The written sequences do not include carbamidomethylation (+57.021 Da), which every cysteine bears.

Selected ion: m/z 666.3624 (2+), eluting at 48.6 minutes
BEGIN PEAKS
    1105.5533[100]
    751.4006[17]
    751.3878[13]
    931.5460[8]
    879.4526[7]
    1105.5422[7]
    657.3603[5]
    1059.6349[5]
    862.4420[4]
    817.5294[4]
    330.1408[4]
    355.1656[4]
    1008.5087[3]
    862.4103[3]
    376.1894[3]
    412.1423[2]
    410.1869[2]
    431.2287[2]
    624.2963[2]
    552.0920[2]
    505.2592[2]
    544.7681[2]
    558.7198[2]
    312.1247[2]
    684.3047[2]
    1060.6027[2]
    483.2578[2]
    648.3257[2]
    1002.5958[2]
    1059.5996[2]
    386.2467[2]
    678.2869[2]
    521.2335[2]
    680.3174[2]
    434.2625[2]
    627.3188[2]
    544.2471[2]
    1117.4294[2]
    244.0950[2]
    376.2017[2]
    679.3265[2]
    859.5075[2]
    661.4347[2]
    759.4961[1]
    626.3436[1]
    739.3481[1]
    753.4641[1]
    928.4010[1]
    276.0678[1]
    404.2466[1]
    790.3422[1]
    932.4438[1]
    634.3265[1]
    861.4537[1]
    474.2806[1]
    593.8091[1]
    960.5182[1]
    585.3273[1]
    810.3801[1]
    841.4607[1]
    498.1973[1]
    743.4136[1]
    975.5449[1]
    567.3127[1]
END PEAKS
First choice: LIPEQPSYSLGK (near certain, 99%)
PTMs: none | Elemental formula: C61H98N14O19 | Intensity explained: 56% | Bonds covered: 6 of 11 | Observed mass: 1330.710 Da | Order not shown by the fragments: P6-S7, S9-K12
What each peak is:
BEGIN PEAKS
    1105.5533[100] <y10>
    751.4006[17] <y7>
    751.3878[13] <?>
    931.5460[8] <?>
    879.4526[7] <y8>
    1105.5422[7] <?>
    657.3603[5] <parent-H2O²⁺>
    1059.6349[5] <?>
    862.4420[4] <y8-NH3>
    817.5294[4] <?>
    330.1408[4] <?>
    355.1656[4] <?>
    1008.5087[3] <y9>
    862.4103[3] <?>
    376.1894[3] <?>
    412.1423[2] <?>
    410.1869[2] <?>
    431.2287[2] <y8-H2O²⁺>
    624.2963[2] <?>
    552.0920[2] <?>
    505.2592[2] <?>
    544.7681[2] <y10-NH3²⁺>
    558.7198[2] <?>
    312.1247[2] <?>
    684.3047[2] <?>
    1060.6027[2] <?>
    483.2578[2] <?>
    648.3257[2] <?>
    1002.5958[2] <?>
    1059.5996[2] <?>
    386.2467[2] <y4-H2O>
    678.2869[2] <?>
    521.2335[2] <?>
    680.3174[2] <?>
    434.2625[2] <?>
    627.3188[2] <?>
    544.2471[2] <?>
    1117.4294[2] <?>
    244.0950[2] <?>
    376.2017[2] <y7²⁺>
    679.3265[2] <?>
    859.5075[2] <?>
    661.4347[2] <?>
    759.4961[1] <?>
    626.3436[1] <?>
    739.3481[1] <?>
    753.4641[1] <?>
    928.4010[1] <?>
    276.0678[1] <?>
    404.2466[1] <y4>
    790.3422[1] <?>
    932.4438[1] <?>
    634.3265[1] <?>
    861.4537[1] <y8-H2O>
    474.2806[1] <?>
    593.8091[1] <?>
    960.5182[1] <?>
    585.3273[1] <?>
    810.3801[1] <?>
    841.4607[1] <?>
    498.1973[1] <?>
    743.4136[1] <?>
    975.5449[1] <?>
    567.3127[1] <y5>
END PEAKS

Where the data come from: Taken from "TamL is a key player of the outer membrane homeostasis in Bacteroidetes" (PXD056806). Sample organism: Flavobacterium johnsoniae. Conditions of this sample: medium: CYE medium. Digestion was done with trypsin. MS/MS acquired on timsTOF Pro.